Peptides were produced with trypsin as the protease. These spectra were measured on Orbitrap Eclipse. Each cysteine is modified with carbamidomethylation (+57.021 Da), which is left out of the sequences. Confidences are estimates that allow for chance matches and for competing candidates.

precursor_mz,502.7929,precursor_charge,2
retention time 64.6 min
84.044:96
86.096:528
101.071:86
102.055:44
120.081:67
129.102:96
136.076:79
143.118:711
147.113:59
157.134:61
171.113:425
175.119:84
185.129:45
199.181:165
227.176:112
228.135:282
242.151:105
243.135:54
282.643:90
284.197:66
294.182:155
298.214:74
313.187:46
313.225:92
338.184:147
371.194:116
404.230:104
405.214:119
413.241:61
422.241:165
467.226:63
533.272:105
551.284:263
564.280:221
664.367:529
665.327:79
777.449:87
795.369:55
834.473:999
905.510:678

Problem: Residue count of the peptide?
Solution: It has 9 residues.

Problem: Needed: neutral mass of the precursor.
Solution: (m/z − 1.00728) × 2 = 1003.571 Da.

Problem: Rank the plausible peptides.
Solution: VAGLLEQFK
Probability correct: 0.99

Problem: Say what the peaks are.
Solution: 84.04 is immonium E-H2O; 86.10 is immonium L/I; 101.07 is immonium Q; 102.06 is immonium E; 120.08 is immonium F; 129.10 is y1-H2O; 143.12 is a2; 147.11 is y1; 171.11 is b2; 228.14 is b3; 242.15 is internal-AGL; 243.14 is internal-LE; 284.20 is internal-GLL; 294.18 is y2; 371.19 is internal-LEQ; 404.23 is y3-H2O; 405.21 is y3-NH3; 413.24 is internal-GLLE; 422.24 is y3; 533.27 is y4-H2O; 551.28 is y4; 664.37 is y5; 777.45 is y6; 834.47 is y7; 905.51 is y8
Apparently also in the isolation window: LLALQATETPEYR (3+, m/z 502.27): 175.12 is y1; 227.18 is b2; 298.21 is b3; 338.18 is y2; 467.23 is y3; 564.28 is y4; 665.33 is y5